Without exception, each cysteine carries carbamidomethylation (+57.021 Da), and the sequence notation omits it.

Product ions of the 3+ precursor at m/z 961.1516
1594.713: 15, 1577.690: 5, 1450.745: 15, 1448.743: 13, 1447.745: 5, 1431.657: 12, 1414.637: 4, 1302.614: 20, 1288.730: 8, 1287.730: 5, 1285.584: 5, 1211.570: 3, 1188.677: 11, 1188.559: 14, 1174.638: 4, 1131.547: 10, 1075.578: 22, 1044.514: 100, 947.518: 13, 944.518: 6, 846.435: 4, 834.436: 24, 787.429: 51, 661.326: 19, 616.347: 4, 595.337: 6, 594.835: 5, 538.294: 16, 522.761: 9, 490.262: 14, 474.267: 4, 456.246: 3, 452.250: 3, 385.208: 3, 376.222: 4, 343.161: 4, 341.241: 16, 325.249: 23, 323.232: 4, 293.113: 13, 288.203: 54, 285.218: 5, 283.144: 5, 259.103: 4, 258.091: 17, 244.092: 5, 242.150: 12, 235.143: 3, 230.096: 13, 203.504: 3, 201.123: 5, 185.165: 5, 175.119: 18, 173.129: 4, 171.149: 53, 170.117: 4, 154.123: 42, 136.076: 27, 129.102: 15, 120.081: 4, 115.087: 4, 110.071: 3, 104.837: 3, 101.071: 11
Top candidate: LSYKDQVLQLVYENGSPCPSLSDLR
Confidence in the match: firm
Elemental formula: C126H201N33O42S
Calculated mass: 2880.4328 Da
Precursor error: +0.1 ppm
Explained intensity: 66%
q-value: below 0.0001
Protein's organism: Mus musculus
Observed mass: 2880.433 Da
Matched peaks: 101.07 -> immonium Q, 136.08 -> immonium Y, 173.13 -> a2, 175.12 -> y1, 201.12 -> b2, 230.10 -> int. PC-CO, 242.15 -> int. LQ, 244.09 -> int. DQ, 258.09 -> int. PC, 259.10 -> int. NGS, 288.20 -> y2, 293.11 -> int. YE, 343.16 -> int. DQV, 376.22 -> int. LVY, 385.21 -> int. PSLS, 456.25 -> int. DQVL, 474.27 -> b8^2, 490.26 -> y4, 522.76 -> y9^2, 538.29 -> b9^2, 594.84 -> b10^2, 595.34 -> b10^2 M+1, 787.43 -> y7, 834.44 -> b7, 947.52 -> b8, 1044.51 -> y9, 1075.58 -> b9, 1131.55 -> y10, 1188.56 -> y11, 1285.58 -> y12-NH3, 1287.73 -> b11, 1302.61 -> y12, 1414.64 -> y13-NH3, 1431.66 -> y13, 1577.69 -> y14-NH3, 1594.71 -> y14

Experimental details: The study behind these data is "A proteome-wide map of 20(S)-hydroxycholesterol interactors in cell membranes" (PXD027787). This one is from Mus musculus. Sample conditions: strain: NIH3T3; material: cell lysate; extract: biotinylated 20(S)-hydroxycholesterol probe pulldown. Proteins were digested with trypsin. Fragmentation by HCD.